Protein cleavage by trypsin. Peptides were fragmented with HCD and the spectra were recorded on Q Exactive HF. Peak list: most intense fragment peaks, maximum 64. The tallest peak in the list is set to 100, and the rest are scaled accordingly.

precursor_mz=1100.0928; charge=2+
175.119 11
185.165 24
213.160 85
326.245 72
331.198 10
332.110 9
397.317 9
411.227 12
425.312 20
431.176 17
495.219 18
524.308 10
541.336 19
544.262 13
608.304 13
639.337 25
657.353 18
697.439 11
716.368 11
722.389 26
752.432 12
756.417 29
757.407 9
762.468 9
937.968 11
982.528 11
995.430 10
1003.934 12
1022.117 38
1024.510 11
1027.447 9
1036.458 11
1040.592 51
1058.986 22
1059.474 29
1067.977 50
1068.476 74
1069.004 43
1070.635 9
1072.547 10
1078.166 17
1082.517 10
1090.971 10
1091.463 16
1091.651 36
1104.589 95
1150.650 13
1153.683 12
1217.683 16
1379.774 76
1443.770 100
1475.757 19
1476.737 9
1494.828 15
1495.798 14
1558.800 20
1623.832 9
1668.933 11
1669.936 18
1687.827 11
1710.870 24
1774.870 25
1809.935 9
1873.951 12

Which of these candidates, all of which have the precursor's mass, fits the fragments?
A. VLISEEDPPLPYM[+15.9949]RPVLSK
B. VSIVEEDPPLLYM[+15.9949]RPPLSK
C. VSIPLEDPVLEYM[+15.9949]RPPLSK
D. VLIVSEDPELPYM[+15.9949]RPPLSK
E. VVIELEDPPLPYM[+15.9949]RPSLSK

Choice D, VLIVSEDPELPYM[+15.9949]RPPLSK. In terms of matched b and y ions, the counts are 3 for A, 3 for B, 2 for C, 14 for D and 0 for E.

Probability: 99%
Assignments: 1443.77 y12, 1104.59 y9, 213.16 b2, 1379.77 y12-CH4SO, 326.25 b3, 1040.59 y9-CH4SO, 756.42 b7, 722.39 y12++, 1774.87 y15, 185.17 a2, 1710.87 y15-CH4SO, 1558.80 y13, 425.31 b4, 541.34 y5, 431.18 int. VSED, 1217.68 y10, 1153.68 y10-CH4SO, 1873.95 y16, 1687.83 y14, 697.44 y6, 524.31 y5-NH3, 397.32 a4, 1809.94 y16-CH4SO, 1623.83 y14-CH4SO, 332.11 int. SED